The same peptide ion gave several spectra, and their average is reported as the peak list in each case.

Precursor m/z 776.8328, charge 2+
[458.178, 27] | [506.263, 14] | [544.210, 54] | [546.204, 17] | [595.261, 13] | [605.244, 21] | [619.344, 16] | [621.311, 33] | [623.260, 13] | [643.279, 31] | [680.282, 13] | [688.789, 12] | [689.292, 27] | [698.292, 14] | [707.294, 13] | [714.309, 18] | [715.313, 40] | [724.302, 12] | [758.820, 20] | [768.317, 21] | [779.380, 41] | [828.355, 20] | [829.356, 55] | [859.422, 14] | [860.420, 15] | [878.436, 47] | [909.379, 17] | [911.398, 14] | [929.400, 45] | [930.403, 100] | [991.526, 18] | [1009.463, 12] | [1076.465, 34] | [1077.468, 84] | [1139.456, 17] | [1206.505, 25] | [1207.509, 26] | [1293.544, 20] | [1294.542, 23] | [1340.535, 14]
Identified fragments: 458.178 [b(5)-H2O]; 544.210 [y(4)]; 595.261 [y(10)-NH3^2]; 605.244 [b(6)-H2O]; 623.260 [b(6)]; 643.279 [y(5)]; 688.789 [y(12)-H2O^2]; 689.292 [y(12)-NH3^2]; 714.309 [y(6)]; 724.302 [b(7)]; 768.317 [prec-NH3^2]; 829.356 [y(7)]; 930.403 [y(8)]; 1009.463 [b(10)]; 1077.468 [y(9)]; 1206.505 [y(10)]; 1207.509 [y(10) iso1]; 1293.544 [y(11)]; 1294.542 [y(11) iso1]
Possible peptides:
  ASTSEFTN[+0.9840]AVC[+57.0215]DHI (0.99)
Share of listed intensity explained: 56%
Cleavages seen: 8 of 13
Residues the ladder does not order: A1-T3, C11-I14

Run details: Taxonomy: Zea mays. Fragmentation = CID.